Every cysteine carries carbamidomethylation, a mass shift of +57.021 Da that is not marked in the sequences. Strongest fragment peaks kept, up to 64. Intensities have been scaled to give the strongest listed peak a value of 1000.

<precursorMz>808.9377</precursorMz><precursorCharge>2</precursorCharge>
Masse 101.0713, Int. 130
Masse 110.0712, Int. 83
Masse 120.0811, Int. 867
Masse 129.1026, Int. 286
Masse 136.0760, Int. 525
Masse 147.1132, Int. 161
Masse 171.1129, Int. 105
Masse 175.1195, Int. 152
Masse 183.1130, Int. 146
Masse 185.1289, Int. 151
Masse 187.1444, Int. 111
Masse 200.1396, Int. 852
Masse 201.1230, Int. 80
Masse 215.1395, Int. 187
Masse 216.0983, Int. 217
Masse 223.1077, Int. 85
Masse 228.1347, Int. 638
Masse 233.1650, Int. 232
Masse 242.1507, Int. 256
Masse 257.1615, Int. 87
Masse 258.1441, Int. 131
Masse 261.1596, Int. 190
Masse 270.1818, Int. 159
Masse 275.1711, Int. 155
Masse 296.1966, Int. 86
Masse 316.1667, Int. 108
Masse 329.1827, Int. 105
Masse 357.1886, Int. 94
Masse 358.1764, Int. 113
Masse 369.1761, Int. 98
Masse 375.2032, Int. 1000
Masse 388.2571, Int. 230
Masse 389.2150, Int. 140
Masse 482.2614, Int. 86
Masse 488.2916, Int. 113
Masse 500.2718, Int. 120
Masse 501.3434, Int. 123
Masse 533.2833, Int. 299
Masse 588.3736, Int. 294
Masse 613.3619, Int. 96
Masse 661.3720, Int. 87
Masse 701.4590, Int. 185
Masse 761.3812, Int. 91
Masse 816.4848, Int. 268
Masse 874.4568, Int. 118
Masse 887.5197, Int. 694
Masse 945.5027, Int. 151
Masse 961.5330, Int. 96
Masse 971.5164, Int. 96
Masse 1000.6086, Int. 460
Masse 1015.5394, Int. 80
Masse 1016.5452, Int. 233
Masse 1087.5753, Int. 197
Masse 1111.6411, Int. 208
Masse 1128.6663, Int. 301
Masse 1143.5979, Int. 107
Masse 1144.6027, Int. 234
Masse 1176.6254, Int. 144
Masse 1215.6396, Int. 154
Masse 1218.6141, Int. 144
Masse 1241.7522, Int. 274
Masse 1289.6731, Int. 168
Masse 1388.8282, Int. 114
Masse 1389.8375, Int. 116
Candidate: TLLAMAAALEQTVER [90%]
Theoretical neutral mass: 1615.8603 Da
Precursor mass error: +0.3 ppm
Matched intensity: 11%
Cleavages seen: 8 of 14
Protein's organism: Vibrio cholerae
Neutral mass: 1615.861 Da
Residues whose order the peaks leave open: T1-L2, L3-A4, E10-E14
Peaks accounted for: 101.0713 = imm. Q | 175.1195 = y1 | 187.1444 = a2 | 215.1395 = b2 | 761.3812 = y6 | 874.4568 = y7 | 945.5027 = y8 | 1016.5452 = y9 | 1087.5753 = y10 | 1218.6141 = y11
Probably mixed in: NLFLQIADISLLQK, 2+, precursor 808.48. Ions: 147.1132 = y1 | 228.1347 = b2 | 275.1711 = y2 | 375.2032 = b3 | 388.2571 = y3 | 488.2916 = b4 | 501.3434 = y4 | 588.3736 = y5 | 701.4590 = y6 | 816.4848 = y7 | 887.5197 = y8 | 1000.6086 = y9 | 1128.6663 = y10 | 1241.7522 = y11

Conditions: Sample from Vibrio cholerae O1 biovar El Tor str. N16961. The sample: strain: N16961; material: membrane fraction; fraction: gel band 10. The proteins underwent trypsin digestion. MS instrument: Orbitrap Fusion Lumos.